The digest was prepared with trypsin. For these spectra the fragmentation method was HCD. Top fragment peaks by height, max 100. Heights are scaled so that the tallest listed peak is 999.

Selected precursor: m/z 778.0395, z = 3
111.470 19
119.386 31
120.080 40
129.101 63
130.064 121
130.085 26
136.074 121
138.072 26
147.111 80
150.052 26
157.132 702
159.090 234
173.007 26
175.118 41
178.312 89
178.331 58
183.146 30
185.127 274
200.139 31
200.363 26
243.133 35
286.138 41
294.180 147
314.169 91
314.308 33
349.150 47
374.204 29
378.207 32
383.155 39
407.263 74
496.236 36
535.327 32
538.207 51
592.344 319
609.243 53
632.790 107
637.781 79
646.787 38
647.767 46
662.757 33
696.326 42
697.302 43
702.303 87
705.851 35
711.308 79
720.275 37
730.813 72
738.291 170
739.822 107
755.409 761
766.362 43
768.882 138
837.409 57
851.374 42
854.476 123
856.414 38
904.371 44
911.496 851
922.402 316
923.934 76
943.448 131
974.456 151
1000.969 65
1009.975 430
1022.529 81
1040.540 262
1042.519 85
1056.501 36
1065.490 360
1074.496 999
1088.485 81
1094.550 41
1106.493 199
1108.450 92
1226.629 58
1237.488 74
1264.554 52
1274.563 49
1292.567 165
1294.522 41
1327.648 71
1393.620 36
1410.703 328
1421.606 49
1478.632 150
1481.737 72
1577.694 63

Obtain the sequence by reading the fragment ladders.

Precursor: m/z 778.0395; charge: 3+; neutral mass: 2331.097 Da.

From a start of water plus a proton (19.018), the y ions read from the C-terminal end:
y1 147.111: +128.093 = K
y2 294.180: +147.069 = F
y3 407.263: +113.083 = L/I
y4 535.327: +128.064 = Q
y5 592.344: +57.017 = G
y6 755.409: +163.065 = Y
y7 854.476: +99.067 = V
y8 911.496: +57.020 = G
y9 1040.540: +129.044 = E
y10 1226.629: +186.089 = W
y12 1410.703: +184.074 = maybe P + S; order not shown
y13 1481.737: +71.034 = A
The whole peptide (MH+) lies 850.37 above the last y ion, matching residues left unassigned

b series from the N-terminal end, starting value H+ (1.007):
b2 185.127: +184.120 = maybe A + L/I; order not shown
b3 314.169: +129.042 = E
b(n) 851.374: +537.205 = residues left unassigned
b(n) 922.402: +71.028 = A
b(n) 1106.493: +184.091 = maybe P + S; order not shown
b(n) 1292.567: +186.074 = W
b(n) 1421.606: +129.039 = E
b(n) 1478.632: +57.026 = G
b(n) 1577.694: +99.062 = V

Combined: [gap 184.120]E[gap 537.205]A[gap 184.091]WEGVYGQLFK. These steps give only the mass of each gap. Each L may be isoleucine.

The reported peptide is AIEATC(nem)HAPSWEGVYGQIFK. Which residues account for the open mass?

184.120 Da is AI, whose residues add up to 184.121.
537.205 Da is ATC(nem)H, whose residues add up to 537.201.
184.091 Da is PS, whose residues add up to 184.085.
Whole peptide: calculated 2331.099 Da, measured 2331.097.

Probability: 99%
Peak identities:
- Imm-F, 120.080
- y1-H2O, 129.101
- y1-NH3, 130.085
- Imm-Y, 136.074
- y1, 147.111
- a2, 157.132
- Imm-W, 159.090
- b2, 185.127
- internal IE, 243.133
- internal EGV, 286.138
- y2, 294.180
- b3, 314.169
- internal YGQ, 349.150
- y6++, 378.207
- y3, 407.263
- y4, 535.327
- internal ATC(nem)H, 538.207
- y5, 592.344
- b11-H2O++, 637.781
- b11++, 646.787
- b12-H2O++, 702.303
- y12++, 705.851
- b12++, 711.308
- b13-H2O++, 730.813
- b13++, 739.822
- y6, 755.409
- b7, 851.374
- y7, 854.476
- y8, 911.496
- b8, 922.402
- y15++, 923.934
- y16++, 974.456
- y17-H2O++, 1000.969
- y17++, 1009.975
- y9-H2O, 1022.529
- y9, 1040.540
- y18-H2O++, 1065.490
- y18++, 1074.496
- b10-H2O, 1088.485
- b10, 1106.493
- y10, 1226.629
- b11-H2O, 1274.563
- b11, 1292.567
- a12, 1393.620
- y12, 1410.703
- b12, 1421.606
- b13, 1478.632
- y13, 1481.737
- b14, 1577.694